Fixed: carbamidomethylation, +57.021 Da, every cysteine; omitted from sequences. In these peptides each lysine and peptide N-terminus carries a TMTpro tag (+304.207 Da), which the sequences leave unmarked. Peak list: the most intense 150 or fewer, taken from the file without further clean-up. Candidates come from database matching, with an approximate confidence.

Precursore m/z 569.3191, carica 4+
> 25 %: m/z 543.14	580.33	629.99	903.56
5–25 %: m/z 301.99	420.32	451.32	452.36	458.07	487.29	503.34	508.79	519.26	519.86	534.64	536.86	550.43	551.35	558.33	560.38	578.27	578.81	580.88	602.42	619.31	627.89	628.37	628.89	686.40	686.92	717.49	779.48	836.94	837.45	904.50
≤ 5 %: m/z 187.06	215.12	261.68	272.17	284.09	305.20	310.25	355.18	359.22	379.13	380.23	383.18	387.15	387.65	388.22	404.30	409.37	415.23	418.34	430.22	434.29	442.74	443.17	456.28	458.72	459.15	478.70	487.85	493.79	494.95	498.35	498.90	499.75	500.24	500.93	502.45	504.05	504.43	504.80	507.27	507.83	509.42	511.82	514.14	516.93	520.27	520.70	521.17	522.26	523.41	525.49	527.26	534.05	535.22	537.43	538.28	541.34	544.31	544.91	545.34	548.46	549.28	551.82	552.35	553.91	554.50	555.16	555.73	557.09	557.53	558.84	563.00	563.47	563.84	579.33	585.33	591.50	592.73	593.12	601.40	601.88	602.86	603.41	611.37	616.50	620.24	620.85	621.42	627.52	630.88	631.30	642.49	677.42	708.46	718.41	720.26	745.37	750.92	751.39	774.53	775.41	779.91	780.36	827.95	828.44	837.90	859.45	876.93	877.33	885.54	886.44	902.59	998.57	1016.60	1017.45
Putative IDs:
1. VVVDGEIVSVGHAGELHPR, probability 0.99
PTMs: only the fixed ones
Chemical formula: C94[13C]7H165N27[15N]2O30
Theoretical neutral mass: 2273.2453 Da
Precursor error: +0.9 ppm
Cleavages seen: 15 of 18
Order not fixed by the main ion series: G11-H12, G14-E15, P18-R19
Assignments: 629.99 y12 2+ | 580.33 y11 2+ | 903.56 b6 | 686.40 y13 2+ | 503.34 b2 | 836.94 y16 2+ | 458.07 y13 3+ | 487.29 y9 2+ | 602.42 b3 | 558.33 y16 3+ or b8 2+ | 779.48 y7 | 536.86 y10 2+ | 717.49 b4 | 904.50 b6 iso1 | 774.53 b5 | 404.30 b1 | 885.54 b6-H2O | 750.92 y14 2+ | 775.41 b5 iso1 | 522.26 y4 | 272.17 y2 | 1016.60 b7 | 409.37 y3 | 708.46 y6 | 718.41 b4 iso1 | 1017.45 b7 iso1 | 523.41 y4 iso1

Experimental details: The analysed material came from Streptomyces formicae. The sample: material: whole-cell biomass; medium: SFM agar; time: 5 days growth. Proteolysis: trypsin. These are CID spectra acquired on Orbitrap Eclipse. Expect fragment mass errors of up to 0.5 m/z.